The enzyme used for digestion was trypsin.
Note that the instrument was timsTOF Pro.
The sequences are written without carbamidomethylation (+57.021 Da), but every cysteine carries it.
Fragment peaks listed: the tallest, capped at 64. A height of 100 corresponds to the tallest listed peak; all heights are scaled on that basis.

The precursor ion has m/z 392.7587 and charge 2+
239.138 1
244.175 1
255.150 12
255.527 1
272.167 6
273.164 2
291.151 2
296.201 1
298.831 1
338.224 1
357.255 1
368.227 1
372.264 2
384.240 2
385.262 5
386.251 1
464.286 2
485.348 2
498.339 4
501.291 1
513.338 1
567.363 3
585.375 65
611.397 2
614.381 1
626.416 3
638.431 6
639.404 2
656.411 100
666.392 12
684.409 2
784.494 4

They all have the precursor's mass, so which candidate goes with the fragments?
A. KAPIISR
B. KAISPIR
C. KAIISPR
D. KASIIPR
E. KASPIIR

Answer: D
Matched fragment ions of the b and y series: 2 for A, 3 for B, 4 for C, 6 for D and 3 for E.

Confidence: 0.99
Peak annotations:
272.167,y2
385.262,y3
498.339,y4
585.375,y5
656.411,y6
513.338,b5
255.150,y2-NH3
368.227,y3-NH3
567.363,y5-H2O
485.348,a5
384.240,precursor-NH3^2